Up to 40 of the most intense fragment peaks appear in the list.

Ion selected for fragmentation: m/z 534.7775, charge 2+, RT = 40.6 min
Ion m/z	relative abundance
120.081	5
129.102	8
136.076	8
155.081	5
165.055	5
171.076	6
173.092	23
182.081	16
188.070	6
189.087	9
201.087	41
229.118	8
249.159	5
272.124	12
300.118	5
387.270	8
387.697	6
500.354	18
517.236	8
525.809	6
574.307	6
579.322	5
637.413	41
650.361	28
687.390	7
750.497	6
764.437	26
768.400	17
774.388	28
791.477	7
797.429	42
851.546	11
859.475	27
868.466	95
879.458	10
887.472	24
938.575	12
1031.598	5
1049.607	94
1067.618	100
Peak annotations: y1 +Y 182.081, y4 +RQI 579.322, y5 +A 650.361, y6 +F 797.429, y7 +A 868.466, b2 +AE 201.087, b3 +A 272.124, b7 774.388, b7^2+ 387.697, b8 +I 887.472, a2 173.092, a8 859.475, immonium F 120.081, immonium Y 136.076
Top candidate: AEAFARQIY [0.99]
Chemical formula: C49H73N13O14
Precursor mass error: +0.4 ppm
Intensity explained: 45%
Bond coverage: 6 of 8
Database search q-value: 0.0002
Protein match: Tigger transposable element-derived protein 5 (TIGD5, Q53EQ6)
Observed mass: 1067.540 Da
Order not fixed by the main ion series: A1-E2, R6-Q7

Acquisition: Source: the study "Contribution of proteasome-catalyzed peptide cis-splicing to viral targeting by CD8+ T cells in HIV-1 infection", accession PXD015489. Sample origin: Homo sapiens. The sample: strain: C8166; material: T cell line cells; treatment: HIV-1 IIIB infection; extract: HLA class I-bound peptides (W6/32 immunoprecipitation). Measurement was carried out with no protease digestion. What were the spectra measured on? Orbitrap Fusion Lumos.